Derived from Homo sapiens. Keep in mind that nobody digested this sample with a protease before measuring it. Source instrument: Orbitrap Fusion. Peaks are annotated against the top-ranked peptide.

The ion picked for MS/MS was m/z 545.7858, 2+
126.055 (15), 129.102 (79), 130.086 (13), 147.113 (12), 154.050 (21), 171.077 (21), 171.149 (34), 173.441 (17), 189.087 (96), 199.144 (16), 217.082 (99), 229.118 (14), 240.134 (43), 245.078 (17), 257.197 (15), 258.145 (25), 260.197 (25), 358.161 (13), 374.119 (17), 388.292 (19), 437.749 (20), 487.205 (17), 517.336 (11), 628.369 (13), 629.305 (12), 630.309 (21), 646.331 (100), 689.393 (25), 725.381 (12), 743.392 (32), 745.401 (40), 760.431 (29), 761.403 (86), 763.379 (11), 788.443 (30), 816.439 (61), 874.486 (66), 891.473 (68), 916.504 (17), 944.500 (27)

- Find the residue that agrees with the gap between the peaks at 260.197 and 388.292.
  Here the gap is 128.095, a match for lysine (K) with its residue mass of 128.095.

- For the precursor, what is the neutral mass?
  Multiplying (m/z − 1.00728) by 2 gives a neutral mass of 1089.557 Da.

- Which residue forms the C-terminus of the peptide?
  Leucine or isoleucine (L/I)

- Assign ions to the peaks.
  y2 at 260.197, y3 at 388.292, y4 at 517.336, y6 at 761.403, y7 at 874.486, y7 2+ at 437.749, b2 at 217.082, y5-H2O at 628.369, y6-H2O at 743.392, a2 at 189.087, ELD internal at 358.161, DEE internal at 374.119, ELDE internal at 487.205

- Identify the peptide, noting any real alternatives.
  SELDEEKKI
Reliability: very strong, 99%
Likely co-fragmented peptide: RVFQDVAQK/2 at m/z 545.80, with y1 at 147.113, b5 at 646.331, b6 at 745.401, b7 at 816.439, b8 at 944.500